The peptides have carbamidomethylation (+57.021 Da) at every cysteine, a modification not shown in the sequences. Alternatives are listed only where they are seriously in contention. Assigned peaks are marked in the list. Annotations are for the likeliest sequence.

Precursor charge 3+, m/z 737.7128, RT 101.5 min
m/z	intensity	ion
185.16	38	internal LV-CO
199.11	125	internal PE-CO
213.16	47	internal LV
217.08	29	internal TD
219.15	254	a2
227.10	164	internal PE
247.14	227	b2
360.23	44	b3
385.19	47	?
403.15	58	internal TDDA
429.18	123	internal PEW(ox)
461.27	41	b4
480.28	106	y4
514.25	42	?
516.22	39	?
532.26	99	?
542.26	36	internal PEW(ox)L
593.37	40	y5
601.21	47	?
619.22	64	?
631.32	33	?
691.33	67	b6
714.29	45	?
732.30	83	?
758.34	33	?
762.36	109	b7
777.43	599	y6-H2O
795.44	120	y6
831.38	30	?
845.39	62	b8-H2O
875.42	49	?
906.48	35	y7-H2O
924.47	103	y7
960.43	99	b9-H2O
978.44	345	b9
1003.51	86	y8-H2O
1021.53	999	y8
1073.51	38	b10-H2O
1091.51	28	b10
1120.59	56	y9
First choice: VFITDDATDLVPEW(ox)LSFVK
Chance of being right: 90%
Modified residues: oxidation on W14
Formula: C104H155N21O32
Calculated monoisotopic mass: 2210.1147 Da
Intensity explained: 87%
Cleavages seen: 12 of 18
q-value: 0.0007

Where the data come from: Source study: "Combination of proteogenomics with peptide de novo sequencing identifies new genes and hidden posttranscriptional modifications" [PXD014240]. Sample source (organism): Sordaria macrospora. Recorded for this sample: strain: R19027 (wild type); genotype: wild type; genome: PRJNA391581; material: mycelium; time: 7 days; medium: BMM liquid medium; method: trypsin digestion, pH 8. Cleavage enzyme: trypsin.